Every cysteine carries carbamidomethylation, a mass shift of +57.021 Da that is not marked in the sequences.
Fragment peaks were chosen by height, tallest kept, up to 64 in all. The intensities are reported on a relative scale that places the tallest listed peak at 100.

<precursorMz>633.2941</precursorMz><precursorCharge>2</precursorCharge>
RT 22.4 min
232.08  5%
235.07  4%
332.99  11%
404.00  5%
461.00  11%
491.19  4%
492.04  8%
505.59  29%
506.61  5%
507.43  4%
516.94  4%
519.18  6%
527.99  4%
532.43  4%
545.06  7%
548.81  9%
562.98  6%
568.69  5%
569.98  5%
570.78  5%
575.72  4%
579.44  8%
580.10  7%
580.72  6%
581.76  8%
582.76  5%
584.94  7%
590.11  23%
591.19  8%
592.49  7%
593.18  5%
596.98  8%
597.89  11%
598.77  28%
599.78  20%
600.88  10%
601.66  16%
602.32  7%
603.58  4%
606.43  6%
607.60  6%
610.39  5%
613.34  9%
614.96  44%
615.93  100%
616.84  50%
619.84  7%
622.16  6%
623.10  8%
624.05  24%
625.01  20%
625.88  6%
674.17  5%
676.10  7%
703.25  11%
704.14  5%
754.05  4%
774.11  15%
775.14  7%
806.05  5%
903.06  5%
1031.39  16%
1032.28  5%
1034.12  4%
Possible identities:
* SM[+15.9949]QEALEQTGR (secure, 99%)
Modifications: oxidation on M2; Molecular formula: C49H84N16O21S; Monoisotopic mass: 1264.5718 Da; Precursor mass error: +1.5 ppm; Explained intensity: 24%; Bonds covered: 7 of 10; Precursor neutral mass: 1264.574 Da
Matched peaks:
y2	232.08
y3	332.99
y4	461.00
b4	492.04
b5-H2O	545.06
b5	562.98
y5	590.11
y5 M+1	591.19
precursor-H2O^2	624.05
b6	676.10
y6	703.25
y6 M+1	704.14
y7	774.11
y7 M+1	775.14
y9	1031.39
y9 M+1	1032.28

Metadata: Protein cleavage by trypsin. The method of fragmentation was CID. The fragment scans are low resolution (about ±0.5 m/z).